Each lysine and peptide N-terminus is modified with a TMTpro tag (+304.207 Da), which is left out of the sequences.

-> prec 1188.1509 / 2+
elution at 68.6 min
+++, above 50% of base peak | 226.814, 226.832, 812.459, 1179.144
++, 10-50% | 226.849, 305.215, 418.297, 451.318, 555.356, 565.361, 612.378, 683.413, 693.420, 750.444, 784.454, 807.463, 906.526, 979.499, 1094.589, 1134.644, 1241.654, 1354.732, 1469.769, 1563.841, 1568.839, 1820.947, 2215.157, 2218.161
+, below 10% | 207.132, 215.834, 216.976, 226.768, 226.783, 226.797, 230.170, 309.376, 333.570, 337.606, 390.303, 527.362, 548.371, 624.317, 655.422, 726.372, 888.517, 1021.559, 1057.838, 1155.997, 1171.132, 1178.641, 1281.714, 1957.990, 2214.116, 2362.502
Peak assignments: [(451.318, "y(1)"), (565.361, "y(2)"), (693.420, "y(4)"), (750.444, "y(5)"), (807.463, "y(6)"), (906.526, "y(7)"), (1021.559, "y(8)"), (1134.644, "y(9)"), (1281.714, "y(10)"), (1563.841, "y(13)"), (1820.947, "y(16)"), (1957.990, "y(17)"), (979.499, "y(17)^2"), (418.297, "b(1)"), (555.356, "b(2)"), (612.378, "b(3)"), (683.413, "b(4)"), (812.459, "b(5)"), (1094.589, "b(8)"), (1241.654, "b(9)"), (1354.732, "b(10)"), (1469.769, "b(11)"), (1568.839, "b(12)"), (726.372, "b(11)-H2O^2"), (390.303, "a(1)"), (527.362, "a(2)"), (655.422, "a(4)"), (1179.144, "p-H2O^2"), (305.215, "tag ion")]
Best hit: LHGAEPANFLDVGGGANK
Assignment confidence: 99%
Modifications: only the fixed ones | Elemental formula: C93[13C]14H169N25[15N]4O31 | Calculated mass: 2374.2890 Da | Error: -0.8 ppm | Species: Bdellovibrio bacteriovorus | Residues the ladder does not order: P6-N8, G15-A16

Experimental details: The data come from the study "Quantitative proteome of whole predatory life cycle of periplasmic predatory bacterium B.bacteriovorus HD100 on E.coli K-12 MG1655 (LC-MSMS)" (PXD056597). The analysed material came from Bdellovibrio bacteriovorus HD100. Sample conditions: strain: HD100 and K-12 MG1655; material: cell pellet; genotype: wild type; medium: Ca/HEPES buffer. Protease used: trypsin. Instrument used: Orbitrap Fusion Lumos.